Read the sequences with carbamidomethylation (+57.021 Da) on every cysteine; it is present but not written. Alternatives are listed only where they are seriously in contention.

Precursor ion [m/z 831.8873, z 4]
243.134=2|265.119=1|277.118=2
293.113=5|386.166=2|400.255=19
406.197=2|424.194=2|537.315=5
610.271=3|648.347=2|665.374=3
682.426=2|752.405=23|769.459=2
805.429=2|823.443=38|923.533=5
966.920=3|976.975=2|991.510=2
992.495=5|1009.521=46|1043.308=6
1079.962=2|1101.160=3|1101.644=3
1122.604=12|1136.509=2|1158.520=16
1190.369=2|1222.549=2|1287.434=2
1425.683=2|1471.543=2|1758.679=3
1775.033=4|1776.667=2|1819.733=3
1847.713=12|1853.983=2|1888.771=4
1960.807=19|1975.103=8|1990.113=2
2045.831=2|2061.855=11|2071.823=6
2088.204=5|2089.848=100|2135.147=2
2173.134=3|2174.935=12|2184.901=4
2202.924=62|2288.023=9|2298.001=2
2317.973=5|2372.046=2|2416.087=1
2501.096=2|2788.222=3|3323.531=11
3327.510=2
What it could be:
  SNTTYCYDFPLAFGTALELLWASQHPGVK and a calcium ion in place of two protons (+37.947 Da), position not fixed by the fragments 90%
Neutral mass: 3323.520 Da
Fragment assignments:
ion	m/z
internal-LE	243.134
internal-TY	265.119
b4-H2O	386.166
y4	400.255
internal-ASQH	424.194
y5	537.315
y6-NH3	648.347
y6	665.374
y7	752.405
y8-H2O	805.429
y8	823.443
y9-H2O	991.510
y9-NH3	992.495
y9	1009.521
b8	1043.308
y10	1122.604
b9	1190.369
b10	1287.434
b12	1471.543
b15-H2O	1758.679
b15	1776.667
a16	1819.733
b16	1847.713
y17	1853.983
b17	1960.807
a18	2061.855
b18-H2O	2071.823
b18	2089.848
y20	2135.147
a19	2174.935
b19-H2O	2184.901
b19	2202.924
b20-H2O	2298.001
b24	2788.222

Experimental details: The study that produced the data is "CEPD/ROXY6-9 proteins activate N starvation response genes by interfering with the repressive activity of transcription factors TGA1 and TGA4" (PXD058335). Organism(s): Arabidopsis thaliana. The sample: strain: Col-0; material: root; treatment: biotin 150 µM, 1 h; extract: streptavidin pull-down of biotinylated proteins. The digestion used trypsin. Spectra were acquired on Q Exactive HF. Fragment m/z values are singly charged equivalents where a charge could be assigned, and as recorded otherwise.